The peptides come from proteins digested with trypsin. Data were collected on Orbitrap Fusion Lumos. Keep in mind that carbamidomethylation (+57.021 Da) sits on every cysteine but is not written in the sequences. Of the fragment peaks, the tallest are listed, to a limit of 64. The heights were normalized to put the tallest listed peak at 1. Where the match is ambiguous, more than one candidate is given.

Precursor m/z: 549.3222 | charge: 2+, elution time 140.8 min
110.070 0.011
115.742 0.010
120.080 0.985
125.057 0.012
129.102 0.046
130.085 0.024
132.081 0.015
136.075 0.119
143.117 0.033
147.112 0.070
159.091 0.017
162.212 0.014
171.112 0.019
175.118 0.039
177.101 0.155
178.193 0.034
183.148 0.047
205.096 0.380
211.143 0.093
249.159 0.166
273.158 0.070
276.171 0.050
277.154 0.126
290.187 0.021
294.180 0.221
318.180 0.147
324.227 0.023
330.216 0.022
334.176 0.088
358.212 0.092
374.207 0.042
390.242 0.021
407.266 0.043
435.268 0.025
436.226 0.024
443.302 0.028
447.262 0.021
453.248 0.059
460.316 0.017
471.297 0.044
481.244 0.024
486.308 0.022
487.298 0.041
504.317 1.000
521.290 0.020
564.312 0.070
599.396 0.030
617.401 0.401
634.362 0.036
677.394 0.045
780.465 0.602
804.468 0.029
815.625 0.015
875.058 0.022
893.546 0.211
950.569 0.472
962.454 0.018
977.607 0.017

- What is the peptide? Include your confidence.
  FGLYLPLFK - 99%

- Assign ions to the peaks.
  * 147.112 = y1
* 294.180 = y2
* 407.266 = y3
* 504.317 = y4
* 617.401 = y5
* 780.465 = y6
* 893.546 = y7
* 950.569 = y8
* 205.096 = b2
* 318.180 = b3
* 481.244 = b4
* 804.468 = b7
* 129.102 = y1-H2O
* 130.085 = y1-NH3
* 276.171 = y2-H2O
* 277.154 = y2-NH3
* 390.242 = y3-NH3
* 486.308 = y4-H2O
* 177.101 = a2
* 290.187 = a3
* 453.248 = a4
* 143.117 = internal GL-CO
* 171.112 = internal GL
* 183.148 = internal LP-CO
* 211.143 = internal LP
* 324.227 = internal LPL
* 334.176 = internal GLY
* 358.212 = internal PLF
* 374.207 = internal YLP
* 447.262 = internal GLYL
* 471.297 = internal LPLF
* 120.080 = imm F
* 136.075 = imm Y

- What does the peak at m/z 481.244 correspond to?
  That's b4 at m/z 481.244, in other words the first 4 residues (FGLY), charge 1+.